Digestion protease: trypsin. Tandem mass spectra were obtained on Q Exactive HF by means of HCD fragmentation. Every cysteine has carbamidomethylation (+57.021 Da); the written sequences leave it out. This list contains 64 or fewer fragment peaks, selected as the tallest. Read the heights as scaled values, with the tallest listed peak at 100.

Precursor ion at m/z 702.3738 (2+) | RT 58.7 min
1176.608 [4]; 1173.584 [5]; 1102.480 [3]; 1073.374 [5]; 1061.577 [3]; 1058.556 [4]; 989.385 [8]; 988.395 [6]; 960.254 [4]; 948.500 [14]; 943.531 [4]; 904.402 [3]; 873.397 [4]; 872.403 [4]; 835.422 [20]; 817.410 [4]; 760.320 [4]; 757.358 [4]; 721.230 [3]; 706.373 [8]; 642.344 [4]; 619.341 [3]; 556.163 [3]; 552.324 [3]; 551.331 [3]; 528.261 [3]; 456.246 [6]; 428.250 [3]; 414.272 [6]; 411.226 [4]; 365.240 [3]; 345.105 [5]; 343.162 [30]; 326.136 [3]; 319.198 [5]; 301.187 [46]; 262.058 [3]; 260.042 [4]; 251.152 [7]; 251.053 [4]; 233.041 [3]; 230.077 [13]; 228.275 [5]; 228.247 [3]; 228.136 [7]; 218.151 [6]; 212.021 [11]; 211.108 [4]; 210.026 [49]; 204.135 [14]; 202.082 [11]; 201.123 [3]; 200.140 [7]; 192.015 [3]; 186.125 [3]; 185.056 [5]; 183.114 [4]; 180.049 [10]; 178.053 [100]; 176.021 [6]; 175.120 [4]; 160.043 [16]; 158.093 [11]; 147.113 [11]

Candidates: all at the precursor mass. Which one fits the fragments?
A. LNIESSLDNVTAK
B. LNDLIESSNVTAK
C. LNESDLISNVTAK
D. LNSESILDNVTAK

Pick B, LNDLIESSNVTAK. Ion matches (b and y): 5 for A, 12 for B, 6 for C and 5 for D.

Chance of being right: 99%
Peaks accounted for:
y1 147.113
a2 200.140
y2-NH3 201.123
b2-NH3 211.108
y2 218.151
b2 228.136
y3-H2O 301.187
y3 319.198
b3-NH3 326.136
b3 343.162
a4 428.250
b4 456.246
y6 619.341
y7 706.373
y8-H2O 817.410
y8 835.422
y9 948.500
y10 1061.577
y11 1176.608